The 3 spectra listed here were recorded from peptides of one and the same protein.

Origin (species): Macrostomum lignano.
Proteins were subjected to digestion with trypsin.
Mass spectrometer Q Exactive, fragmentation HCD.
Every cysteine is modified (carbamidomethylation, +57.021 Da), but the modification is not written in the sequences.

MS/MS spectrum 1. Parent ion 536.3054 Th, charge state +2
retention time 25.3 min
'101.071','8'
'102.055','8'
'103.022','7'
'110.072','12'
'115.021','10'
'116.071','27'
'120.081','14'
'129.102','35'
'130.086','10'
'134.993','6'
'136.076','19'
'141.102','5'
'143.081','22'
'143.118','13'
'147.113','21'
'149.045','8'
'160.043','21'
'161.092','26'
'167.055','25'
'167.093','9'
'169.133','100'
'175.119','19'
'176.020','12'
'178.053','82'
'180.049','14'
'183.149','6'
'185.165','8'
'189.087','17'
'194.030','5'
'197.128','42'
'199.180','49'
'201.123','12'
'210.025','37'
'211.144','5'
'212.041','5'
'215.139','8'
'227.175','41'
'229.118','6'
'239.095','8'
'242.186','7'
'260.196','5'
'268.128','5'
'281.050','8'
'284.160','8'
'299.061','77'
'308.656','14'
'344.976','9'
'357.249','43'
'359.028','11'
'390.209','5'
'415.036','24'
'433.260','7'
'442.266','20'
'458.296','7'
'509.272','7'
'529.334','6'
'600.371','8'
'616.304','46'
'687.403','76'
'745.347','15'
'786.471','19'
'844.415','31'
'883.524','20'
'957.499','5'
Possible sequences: {"STPVSAATPLK": "99%"}
What each peak is: 129.102: y1-H2O, 130.086: y1-NH3, 147.113: y1, 161.092: a2, 189.087: b2, 242.186: y2-H2O, 260.196: y2, 268.128: b3-H2O, 284.160: int PVS, 357.249: y3, 433.260: y9-H2O 2+, 442.266: y9 2+, 458.296: y4, 529.334: y5, 600.371: y6, 687.403: y7, 786.471: y8, 883.524: y9

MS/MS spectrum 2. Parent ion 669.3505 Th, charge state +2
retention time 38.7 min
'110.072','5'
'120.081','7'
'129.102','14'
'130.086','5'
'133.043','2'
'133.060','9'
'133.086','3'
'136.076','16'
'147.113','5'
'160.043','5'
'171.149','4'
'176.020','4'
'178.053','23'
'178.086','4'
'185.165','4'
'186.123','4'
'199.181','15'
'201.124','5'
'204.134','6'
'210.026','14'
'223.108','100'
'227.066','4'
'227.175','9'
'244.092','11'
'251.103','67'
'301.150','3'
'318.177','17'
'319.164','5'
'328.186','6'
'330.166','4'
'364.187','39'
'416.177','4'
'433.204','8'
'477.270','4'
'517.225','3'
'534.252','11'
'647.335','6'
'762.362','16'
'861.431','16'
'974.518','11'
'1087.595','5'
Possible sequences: {"SYLLVDLTDNGK": "99%"}
What each peak is: 129.102: y1-H2O, 130.086: y1-NH3, 136.076: imm(Y), 147.113: y1, 186.123: y2-H2O, 199.181: int LL-CO, 204.134: y2, 223.108: a2, 227.175: int LL, 251.103: b2, 301.150: y3-NH3, 318.177: y3, 328.186: int LVD, 330.166: int DLT, 364.187: b3, 416.177: y4-NH3, 433.204: y4, 477.270: b4, 517.225: y5-NH3, 534.252: y5, 647.335: y6, 762.362: y7, 861.431: y8, 974.518: y9, 1087.595: y10

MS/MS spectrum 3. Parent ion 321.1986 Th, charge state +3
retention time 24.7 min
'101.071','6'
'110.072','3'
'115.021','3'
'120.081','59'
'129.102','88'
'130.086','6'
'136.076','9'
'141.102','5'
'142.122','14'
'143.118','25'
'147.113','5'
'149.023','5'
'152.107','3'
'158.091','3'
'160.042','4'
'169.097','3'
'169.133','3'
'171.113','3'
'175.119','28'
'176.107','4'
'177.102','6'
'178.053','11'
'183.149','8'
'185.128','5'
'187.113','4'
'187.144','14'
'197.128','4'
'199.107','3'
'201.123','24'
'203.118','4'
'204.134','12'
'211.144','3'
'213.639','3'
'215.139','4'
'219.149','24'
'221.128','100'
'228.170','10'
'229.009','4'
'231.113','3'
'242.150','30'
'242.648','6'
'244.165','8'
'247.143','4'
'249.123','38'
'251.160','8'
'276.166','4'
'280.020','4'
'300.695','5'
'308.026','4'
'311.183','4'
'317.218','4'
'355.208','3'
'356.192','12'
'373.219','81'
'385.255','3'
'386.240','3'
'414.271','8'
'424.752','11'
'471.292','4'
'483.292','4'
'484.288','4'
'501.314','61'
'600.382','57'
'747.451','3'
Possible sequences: {"ITFVKPTR": "99%"}
What each peak is: 120.081: imm(F), 158.091: y1-NH3, 171.113: int PT-CO, 175.119: y1, 187.113: y3 2+, 187.144: a2, 197.128: b2-H2O, 199.107: int PT, 215.139: b2, 219.149: int FV-CO, 221.128: int TF-CO, 228.170: int VK, 231.113: int TF-H2O, 242.648: y4-NH3 2+, 247.143: int FV, 249.123: int TF, 251.160: y4 2+, 276.166: y2, 300.695: y5 2+, 355.208: y3-H2O, 356.192: y3-NH3, 373.219: y3, 424.752: y7 2+, 484.288: y4-NH3, 501.314: y4, 600.382: y5, 747.451: y6

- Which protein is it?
  VWFD domain-containing protein (BOX15_Mlig026350g1, A0A267GUZ7).